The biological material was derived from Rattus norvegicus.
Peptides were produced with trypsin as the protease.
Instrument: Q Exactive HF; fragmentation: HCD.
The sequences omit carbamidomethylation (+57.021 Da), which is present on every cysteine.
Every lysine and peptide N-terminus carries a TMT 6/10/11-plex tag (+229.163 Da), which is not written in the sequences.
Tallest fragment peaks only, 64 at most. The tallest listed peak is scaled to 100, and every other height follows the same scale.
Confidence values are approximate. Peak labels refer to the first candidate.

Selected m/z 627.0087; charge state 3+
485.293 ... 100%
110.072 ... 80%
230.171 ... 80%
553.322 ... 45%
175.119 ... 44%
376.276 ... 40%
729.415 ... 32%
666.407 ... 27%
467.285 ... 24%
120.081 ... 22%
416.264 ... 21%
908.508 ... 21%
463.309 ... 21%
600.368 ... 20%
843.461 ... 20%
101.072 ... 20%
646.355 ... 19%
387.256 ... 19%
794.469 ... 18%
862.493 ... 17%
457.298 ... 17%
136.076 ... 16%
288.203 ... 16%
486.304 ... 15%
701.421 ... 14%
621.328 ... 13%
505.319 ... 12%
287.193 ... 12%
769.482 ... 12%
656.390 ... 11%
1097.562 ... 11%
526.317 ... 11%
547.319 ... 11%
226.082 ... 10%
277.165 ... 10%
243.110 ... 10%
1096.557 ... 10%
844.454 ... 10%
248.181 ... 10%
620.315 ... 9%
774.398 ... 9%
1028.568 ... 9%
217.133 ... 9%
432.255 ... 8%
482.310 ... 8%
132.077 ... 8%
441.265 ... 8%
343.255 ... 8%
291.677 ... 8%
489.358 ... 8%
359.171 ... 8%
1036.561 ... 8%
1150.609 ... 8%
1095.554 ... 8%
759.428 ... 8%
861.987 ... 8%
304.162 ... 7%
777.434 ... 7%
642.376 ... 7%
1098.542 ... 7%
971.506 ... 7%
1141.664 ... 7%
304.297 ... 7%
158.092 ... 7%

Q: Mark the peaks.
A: 175.119 -> y1 +R, 288.203 -> y2 +L, 416.264 -> y3 +Q, 553.322 -> y4 +H, 277.165 -> y4++, 666.407 -> y5 +L, 794.469 -> y6 +Q, 908.508 -> y7 +N, 1036.561 -> y8 +Q, 1150.609 -> y9 +N, 287.193 -> b1 +G, 485.293 -> b3 +PT, 729.415 -> b5 +PF, 843.461 -> b6 +N, 158.092 -> y1-NH3, 777.434 -> y6-NH3, 467.285 -> b3-H2O, 457.298 -> a3, 701.421 -> a5, 243.110 -> internal NQ, 359.171 -> internal PFN, 101.072 -> Q immonium, 110.072 -> H immonium, 120.081 -> F immonium, 230.171 -> cleaved tag

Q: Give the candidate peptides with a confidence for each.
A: GPTPFNQNQLHQLR
Confidence in the match: 99%

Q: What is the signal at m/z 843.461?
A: m/z 843.461, ion b6, the first 6 residues (GPTPFN), charge 1+.

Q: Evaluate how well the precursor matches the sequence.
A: We calculate m/z 627.0094, so the error is -1.1 ppm.

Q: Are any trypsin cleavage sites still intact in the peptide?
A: No, none.

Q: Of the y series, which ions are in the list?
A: y1, y2, y3, y4, y5, y6, y7, y8 and y9.